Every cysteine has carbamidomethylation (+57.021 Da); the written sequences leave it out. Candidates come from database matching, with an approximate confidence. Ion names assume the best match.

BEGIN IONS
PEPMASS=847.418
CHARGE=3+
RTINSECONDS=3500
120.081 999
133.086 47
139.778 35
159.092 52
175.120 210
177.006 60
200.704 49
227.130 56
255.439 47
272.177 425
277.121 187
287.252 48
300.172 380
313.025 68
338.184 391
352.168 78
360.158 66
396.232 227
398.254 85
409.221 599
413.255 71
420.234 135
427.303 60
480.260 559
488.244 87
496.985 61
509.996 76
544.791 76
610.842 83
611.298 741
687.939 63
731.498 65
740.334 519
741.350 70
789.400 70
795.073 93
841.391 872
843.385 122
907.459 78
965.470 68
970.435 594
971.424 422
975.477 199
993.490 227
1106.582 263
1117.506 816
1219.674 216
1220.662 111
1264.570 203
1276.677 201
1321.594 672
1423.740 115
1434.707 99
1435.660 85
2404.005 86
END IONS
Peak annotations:
120.081,imm F
159.092,imm W
175.120,y1
272.177,a2
277.121,internal FE
300.172,b2
338.184,y2
352.168,internal GFF
409.221,y3
413.255,b3
480.260,y4
611.298,y5
740.334,y6
841.391,y7
970.435,y8
975.477,b8-H2O
993.490,b8
1106.582,b9
1117.506,y9
1219.674,b10
1264.570,y10
1276.677,b11
1321.594,y11
1423.740,b12
Sequences that fit:
  WILSFMQSLIGFFETEMAAYR [high]
Modified residues: none; Theoretical neutral mass: 2539.2280 Da; Intensity explained: 77%; Bond coverage: 15 of 20; Protein match: Isoleucine--tRNA ligase, cytoplasmic (IARS1, P41252)

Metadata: Taxonomy: Homo sapiens. The enzyme used for digestion was trypsin. These are HCD spectra.